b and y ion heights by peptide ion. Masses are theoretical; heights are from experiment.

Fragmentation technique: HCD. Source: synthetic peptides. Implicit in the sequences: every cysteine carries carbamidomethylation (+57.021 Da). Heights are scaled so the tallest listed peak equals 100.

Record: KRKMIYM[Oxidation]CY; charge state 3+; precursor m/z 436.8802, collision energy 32
182.0812; 96 y(1)
272.6730; 2 b(4)^2
285.2033; 7 b(2)
329.2151; 8 b(5)^2
342.1118; 27 y(2)
410.7467; 77 b(6)^2
413.2983; 4 b(3)
484.2644; 100 b(7)^2
489.1472; 2 y(3)
544.3388; 13 b(4)
564.2798; 24 b(8)^2
657.4229; 24 b(5)
820.4862; 16 b(6)
967.5216; 4 b(7)

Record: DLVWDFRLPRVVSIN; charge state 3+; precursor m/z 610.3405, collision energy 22
133.0608; 39 y(1)
229.1183; 21 b(2)
246.1448; 2 y(2)
328.1867; 9 b(3)
333.1768; 1 y(3)
514.2660; 2 b(4)
600.8642; 7 y(10)^2
629.2930; 2 b(5)
658.3777; 8 y(11)^2
748.9222; 4 b(12)^2
751.4174; 54 y(12)^2
792.4383; 29 b(13)^2
800.9515; 46 y(13)^2
848.9803; 100 b(14)^2

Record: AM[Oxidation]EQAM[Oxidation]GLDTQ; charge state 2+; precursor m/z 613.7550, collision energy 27
147.0764; 100 y(1)
219.0798; 29 b(2)
248.1241; 70 y(2)
348.1224; 19 b(3)
363.1510; 22 y(3)
476.1810; 21 b(4)
533.2566; 23 y(5)
547.2181; 25 b(5)
680.2920; 16 y(6)
694.2535; 28 b(6)
751.2750; 17 b(7)
864.3590; 29 b(8)
979.3859; 25 b(9)
1080.4336; 14 b(10)

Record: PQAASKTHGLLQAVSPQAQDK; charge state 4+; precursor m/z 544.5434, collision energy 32
147.1128; 20 y(1)
226.1186; 43 b(2)
262.1397; 11 y(2)
297.1557; 20 b(3)
343.6770; 71 y(6)^2
368.1928; 8 b(4)
387.1931; 25 y(7)^2
411.5630; 24 b(12)^3
435.2421; 9 b(13)^3
461.2354; 24 y(4)
496.2696; 8 b(10)^2
497.2756; 9 b(15)^3
552.8116; 18 b(11)^2
589.2940; 20 y(5)
616.8409; 40 b(12)^2
652.3595; 97 b(13)^2
686.3468; 100 y(6)
701.8937; 9 b(14)^2
746.3994; 9 y(14)^2
773.3788; 87 y(7)
872.4472; 12 y(8)

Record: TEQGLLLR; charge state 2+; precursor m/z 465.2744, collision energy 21
175.1190; 7 y(1)
231.0975; 68 b(2)
288.2030; 11 y(2)
350.2292; 27 y(6)^2
359.1561; 13 b(3)
401.2871; 16 y(3)
414.7505; 5 y(7)^2
416.1776; 3 b(4)
514.3712; 5 y(4)
529.2617; 4 b(5)
571.3926; 50 y(5)
642.3457; 2 b(6)
699.4512; 100 y(6)
755.4298; 1 b(7)
828.4938; 3 y(7)

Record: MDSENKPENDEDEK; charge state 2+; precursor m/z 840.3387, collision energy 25
147.1128; 11 y(1)
276.1554; 48 y(2)
520.2249; 22 y(4)
577.1923; 8 b(5)
705.2872; 22 b(6)
717.3050; 99 y(12)^2
975.3901; 100 y(8)
1103.4851; 8 y(9)
1160.4524; 8 b(10)
1404.5220; 34 b(12)
1533.5646; 8 b(13)